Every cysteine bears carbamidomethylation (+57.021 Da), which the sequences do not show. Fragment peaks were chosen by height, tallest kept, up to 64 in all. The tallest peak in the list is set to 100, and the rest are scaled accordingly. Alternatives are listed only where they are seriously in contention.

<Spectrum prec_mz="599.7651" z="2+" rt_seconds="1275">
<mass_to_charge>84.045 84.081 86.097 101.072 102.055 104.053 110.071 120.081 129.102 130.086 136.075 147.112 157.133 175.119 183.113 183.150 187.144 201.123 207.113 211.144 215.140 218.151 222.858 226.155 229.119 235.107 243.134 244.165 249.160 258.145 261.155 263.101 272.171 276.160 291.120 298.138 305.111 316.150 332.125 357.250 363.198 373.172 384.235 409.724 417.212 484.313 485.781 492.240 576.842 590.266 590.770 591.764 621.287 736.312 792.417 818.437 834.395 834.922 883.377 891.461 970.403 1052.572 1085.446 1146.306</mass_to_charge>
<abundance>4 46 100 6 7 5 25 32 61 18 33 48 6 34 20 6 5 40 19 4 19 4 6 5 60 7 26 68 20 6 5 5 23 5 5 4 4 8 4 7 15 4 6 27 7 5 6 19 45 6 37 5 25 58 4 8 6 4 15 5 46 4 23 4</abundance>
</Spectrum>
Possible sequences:
  LDSFDEESTR, 0.99
Elemental formula: C49H75N13O22 | Calculated monoisotopic mass: 1197.5150 Da | Precursor mass error: +0.6 ppm | Explained intensity: 44% | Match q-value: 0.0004 | Source protein: Toll-like receptor (PSYICH_LOCUS4366, A0A9P0G7V2) | Location: 219-228 | Organism: Psylliodes chrysocephalus | Measured neutral mass: 1197.516 Da | Stretches of unproven order: S8-T9
Ions assigned: 86.097 -> immonium L/I | 229.119 -> b2 | 736.312 -> y6 | 970.403 -> y8 | 201.123 -> a2 | 175.119 -> y1 | 120.081 -> immonium F | 621.287 -> y5 | 1085.446 -> y9 | 492.240 -> y4 | 207.113 -> int SF-28 | 363.198 -> y3 | 883.377 -> y7 | 316.150 -> b3 | 235.107 -> int SF | 102.055 -> immonium E | 263.101 -> int FD | 298.138 -> b3-18 | 84.045 -> immonium E-18

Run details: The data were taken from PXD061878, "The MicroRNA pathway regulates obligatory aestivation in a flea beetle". Sampled organism(s): Psylliodes chrysocephalus. Digestion protease: trypsin. Mass spectrometer Q Exactive, fragmentation HCD.